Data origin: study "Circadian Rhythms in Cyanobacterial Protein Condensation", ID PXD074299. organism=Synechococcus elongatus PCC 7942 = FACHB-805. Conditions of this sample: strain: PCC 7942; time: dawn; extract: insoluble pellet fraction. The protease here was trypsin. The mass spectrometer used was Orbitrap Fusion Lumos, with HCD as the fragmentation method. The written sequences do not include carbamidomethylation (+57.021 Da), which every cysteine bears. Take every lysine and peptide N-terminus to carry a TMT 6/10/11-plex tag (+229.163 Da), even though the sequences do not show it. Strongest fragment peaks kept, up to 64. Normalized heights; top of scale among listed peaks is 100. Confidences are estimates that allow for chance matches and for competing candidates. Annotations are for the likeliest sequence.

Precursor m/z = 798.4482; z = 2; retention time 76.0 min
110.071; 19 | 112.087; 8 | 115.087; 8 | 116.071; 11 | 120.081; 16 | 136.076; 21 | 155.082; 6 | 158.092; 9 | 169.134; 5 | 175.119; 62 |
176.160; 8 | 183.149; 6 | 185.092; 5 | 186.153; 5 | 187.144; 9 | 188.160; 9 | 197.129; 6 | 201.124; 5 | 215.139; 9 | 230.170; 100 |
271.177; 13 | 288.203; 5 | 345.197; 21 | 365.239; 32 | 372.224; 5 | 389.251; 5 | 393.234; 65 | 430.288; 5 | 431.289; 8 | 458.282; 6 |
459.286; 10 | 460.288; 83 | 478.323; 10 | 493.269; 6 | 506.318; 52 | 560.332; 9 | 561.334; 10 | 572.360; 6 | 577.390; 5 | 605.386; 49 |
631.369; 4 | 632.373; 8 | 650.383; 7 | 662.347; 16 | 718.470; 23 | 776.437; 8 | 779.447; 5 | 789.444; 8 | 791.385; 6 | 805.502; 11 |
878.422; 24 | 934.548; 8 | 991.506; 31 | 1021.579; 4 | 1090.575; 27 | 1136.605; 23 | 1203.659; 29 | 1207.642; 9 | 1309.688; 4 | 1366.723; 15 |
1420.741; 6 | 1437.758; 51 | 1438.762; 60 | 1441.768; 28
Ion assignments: 175.119 -> y1 +R; 288.203 -> y2 +L; 389.251 -> y3 +T; 460.288 -> y4 +A; 662.347 -> y6 +SD; 791.385 -> y7 +E; 878.422 -> y8 +S; 991.506 -> y9 +L; 1090.575 -> y10 +V; 1203.659 -> y11 +L; 393.234 -> b1 +Y; 506.318 -> b2 +L; 605.386 -> b3 +V; 718.470 -> b4 +L; 805.502 -> b5 +S; 934.548 -> b6 +E; 1021.579 -> b7 +S; 1136.605 -> b8 +D; 1207.642 -> b9 +A; 158.092 -> y1-NH3; 271.177 -> y2-NH3; 372.224 -> y3-NH3; 365.239 -> a1; 478.323 -> a2; 577.390 -> a3; 789.444 -> p-H2O++; 187.144 -> internal TL-CO; 197.129 -> internal TL-H2O; 201.124 -> internal LS; 215.139 -> internal TL; 112.087 -> imm(R-NH3); 136.076 -> imm(Y); 230.170 -> whole tag
Proposed sequence: YLVLSESDATLR
Match confidence: 99%
Chemical formula: C68[13C]4H119N16[15N]O23; Monoisotopic mass: 1594.8769 Da; Protein match: DUF3352 domain-containing protein (Synpcc7942_0687, Q31QF0); Position in protein: 186-197; Organism: Synechococcus elongatus